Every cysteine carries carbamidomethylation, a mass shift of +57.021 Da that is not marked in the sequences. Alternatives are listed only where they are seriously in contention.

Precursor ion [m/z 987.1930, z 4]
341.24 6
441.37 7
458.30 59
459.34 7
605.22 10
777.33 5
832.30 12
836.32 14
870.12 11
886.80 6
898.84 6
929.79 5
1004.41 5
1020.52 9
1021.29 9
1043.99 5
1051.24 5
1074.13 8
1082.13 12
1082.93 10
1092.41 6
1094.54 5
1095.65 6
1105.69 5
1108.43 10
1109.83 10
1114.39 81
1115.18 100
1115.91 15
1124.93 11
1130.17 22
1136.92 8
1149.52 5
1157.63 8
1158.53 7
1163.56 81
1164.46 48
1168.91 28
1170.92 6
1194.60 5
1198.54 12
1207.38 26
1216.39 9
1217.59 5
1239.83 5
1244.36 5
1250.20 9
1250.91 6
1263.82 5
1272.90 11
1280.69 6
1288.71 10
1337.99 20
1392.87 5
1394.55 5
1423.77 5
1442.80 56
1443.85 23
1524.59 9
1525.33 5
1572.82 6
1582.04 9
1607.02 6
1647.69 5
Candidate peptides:
- TPENYPNAGLTMNYCRNPDADKGPWCFTTDPSVR at M+1 (toss-up, 40%)
- TPENYPNAGLTMN[+0.9840]YCRNPDADKGPWCFTTDPSVR (long shot, 5%)
Peak identities (best match):
1114.39 → y29^3+
1163.56 → b30^3+
458.30 → y4
1168.91 → y30^3+
1082.13 → y28^3+
1124.93 → b29^3+
605.22 → b5
1109.83 → y19^2+
1020.52 → y26^3+
441.37 → y4-NH3
459.34 → y4 isotope
1043.99 → y27^3+
929.79 → y23^3+
1647.69 → y14-H2O

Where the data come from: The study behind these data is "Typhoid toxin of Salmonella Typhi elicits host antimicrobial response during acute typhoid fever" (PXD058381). Sample from Homo sapiens. Conditions of this sample: material: blood plasma, immunodepleted of 14 abundant proteins. Protein cleavage by trypsin. The instrument was LTQ Orbitrap Elite, and the fragmentation method was CID. MS2 resolution: low (0.5 m/z tolerance).